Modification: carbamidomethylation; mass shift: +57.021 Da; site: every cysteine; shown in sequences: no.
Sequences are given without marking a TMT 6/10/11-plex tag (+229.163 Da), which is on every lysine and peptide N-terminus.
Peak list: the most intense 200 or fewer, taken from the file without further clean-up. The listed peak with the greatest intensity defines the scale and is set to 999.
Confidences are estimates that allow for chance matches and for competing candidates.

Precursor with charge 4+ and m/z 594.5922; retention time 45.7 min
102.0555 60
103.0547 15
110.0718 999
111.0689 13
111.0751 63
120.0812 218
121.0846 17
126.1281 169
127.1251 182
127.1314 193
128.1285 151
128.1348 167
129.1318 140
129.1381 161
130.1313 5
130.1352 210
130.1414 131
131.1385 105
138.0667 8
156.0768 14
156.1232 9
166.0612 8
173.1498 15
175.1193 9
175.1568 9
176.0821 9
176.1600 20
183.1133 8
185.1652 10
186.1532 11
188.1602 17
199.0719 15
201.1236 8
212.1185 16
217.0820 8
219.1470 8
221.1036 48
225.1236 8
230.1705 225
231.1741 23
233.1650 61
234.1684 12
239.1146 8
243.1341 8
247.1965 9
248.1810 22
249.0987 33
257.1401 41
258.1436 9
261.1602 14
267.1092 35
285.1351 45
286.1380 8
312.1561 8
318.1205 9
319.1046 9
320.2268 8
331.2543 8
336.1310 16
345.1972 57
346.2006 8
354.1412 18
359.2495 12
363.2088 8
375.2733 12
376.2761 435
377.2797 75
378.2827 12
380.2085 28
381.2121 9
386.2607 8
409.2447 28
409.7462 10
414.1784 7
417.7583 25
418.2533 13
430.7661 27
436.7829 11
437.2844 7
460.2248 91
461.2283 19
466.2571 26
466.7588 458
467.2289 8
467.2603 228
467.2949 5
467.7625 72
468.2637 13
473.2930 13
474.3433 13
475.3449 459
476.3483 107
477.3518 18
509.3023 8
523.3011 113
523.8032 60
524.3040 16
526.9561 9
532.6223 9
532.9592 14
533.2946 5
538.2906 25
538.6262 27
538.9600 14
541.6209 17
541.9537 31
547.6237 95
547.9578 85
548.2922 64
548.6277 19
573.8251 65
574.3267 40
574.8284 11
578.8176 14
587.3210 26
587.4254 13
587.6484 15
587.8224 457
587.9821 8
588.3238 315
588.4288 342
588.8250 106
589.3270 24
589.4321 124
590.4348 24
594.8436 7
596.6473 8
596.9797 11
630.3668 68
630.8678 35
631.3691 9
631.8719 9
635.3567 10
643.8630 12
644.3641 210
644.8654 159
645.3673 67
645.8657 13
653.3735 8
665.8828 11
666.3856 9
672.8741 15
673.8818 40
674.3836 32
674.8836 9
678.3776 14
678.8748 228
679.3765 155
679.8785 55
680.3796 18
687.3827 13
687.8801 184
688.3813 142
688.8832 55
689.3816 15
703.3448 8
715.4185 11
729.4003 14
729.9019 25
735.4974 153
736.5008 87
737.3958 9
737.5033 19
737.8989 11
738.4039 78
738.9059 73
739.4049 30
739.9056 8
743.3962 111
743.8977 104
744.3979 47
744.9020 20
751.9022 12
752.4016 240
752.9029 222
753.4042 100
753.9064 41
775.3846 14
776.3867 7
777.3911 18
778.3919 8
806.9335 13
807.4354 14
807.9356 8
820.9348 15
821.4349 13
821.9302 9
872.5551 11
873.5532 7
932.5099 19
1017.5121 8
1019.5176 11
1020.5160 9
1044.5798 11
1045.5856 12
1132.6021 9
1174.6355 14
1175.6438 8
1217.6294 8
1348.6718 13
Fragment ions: immonium E 102.0555 | immonium H 110.0718 | immonium H+i 111.0751 | immonium F 120.0812 | immonium F+i 121.0846 | reporter 126.1281 | reporter 127.1251 | reporter 127.1314 | reporter 128.1285 | reporter 128.1348 | reporter 129.1318 | reporter 129.1381 | reporter 130.1313 | reporter 130.1352 | reporter 130.1414 | reporter 131.1385 | internal LS-18 183.1133 | internal SE-18 199.0719 | internal LS 201.1236 | internal SE 217.0820 | internal IE-18 225.1236 | intact tag 230.1705 | intact tag+i 231.1741 | internal FL-28 233.1650 | internal FL-28+i 234.1684 | internal EH-28 239.1146 | internal IE 243.1341 | internal EH-18 249.0987 | internal HF-28 257.1401 | internal HF-28+i 258.1436 | internal FL 261.1602 | internal EH 267.1092 | internal HF 285.1351 | internal HF+i 286.1380 | internal SEH-18 336.1310 | b1 345.1972 | b1+i 346.2006 | internal SEH 354.1412 | y1-17 359.2495 | y1 376.2761 | y1+i 377.2797 | y1+2i 378.2827 | b3^2 409.2447 | b3^2+i 409.7462 | internal EHF 414.1784 | y5^2 436.7829 | y5^2+i 437.2844 | b2 460.2248 | b2+i 461.2283 | b4^2 466.7588 | internal LSEH 467.2289 | b4^2+i 467.2603 | b4^2+2i 467.7625 | b4^2+3i 468.2637 | internal DK 473.2930 | y2 475.3449 | y2+i 476.3483 | y2+2i 477.3518 | b5^2 523.3011 | b5^2+i 523.8032 | b5^2+2i 524.3040 | b10^3 547.6237 | b10^3+i 547.9578 | b10^3+2i 548.2922 | b10^3+3i 548.6277 | b6-18^2 578.8176 | b6^2 587.8224 | internal DKD 588.3238 | y3 588.4288 | internal DKD+i 589.3270 | y3+i 589.4321 | y3+2i 590.4348 | b11^3 596.6473 | b11^3+i 596.9797 | b7-18^2 635.3567 | b7^2 644.3641 | b7^2+i 644.8654 | b7^2+2i 645.3673 | b7^2+3i 645.8657 | y9^2 665.8828 | y9^2+i 666.3856 | b8-18^2 678.8748 | b8-18^2+i 679.3765 | b8-18^2+2i 679.8785 | b8-18^2+3i 680.3796 | b8^2 687.8801 | b8^2+i 688.3813 | b8^2+2i 688.8832 | b8^2+3i 689.3816 | internal KDIE 715.4185 | y4 735.4974 | y4+i 736.5008 | y4+2i 737.5033 | b9-18^2 743.3962 | b9-18^2+i 743.8977 | b9-18^2+2i 744.3979 | b9-18^2+3i 744.9020 | b9^2 752.4016 | b9^2+i 752.9029 | b9^2+2i 753.4042 | b9^2+3i 753.9064 | b10^2 820.9348 | b10^2+i 821.4349 | b10^2+2i 821.9302 | y5 872.5551 | y5+i 873.5532 | b4 932.5099 | b5 1045.5856 | b6 1174.6355 | b6+i 1175.6438
Candidate peptides:
* N(+0.98)DKDIELSEHFLVK [0.99]
Modifications: deamidation on N1
Chemical formula: C99[13C]12H178N21[15N]3O32
Precursor error: +1.9 ppm
Share of listed intensity explained: 86%
Backbone bonds with an ion: 13 of 13
Species: Mus musculus
Measured neutral mass: 2374.340 Da
Order taken from the database: none

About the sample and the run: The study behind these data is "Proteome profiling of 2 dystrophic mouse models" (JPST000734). Species: Mus musculus. Recorded for this sample: strain: C57BL/6 background; material: tibialis anterior muscle; health: mixed: healthy and Duchenne muscular dystrophy models; time: 80 weeks of age; multiplexed genotypes: wild type, mdx, mdx52 (3 mice each); fraction: IEF fraction 45. Proteins were subjected to digestion with trypsin. Run on Q Exactive, fragmented with HCD.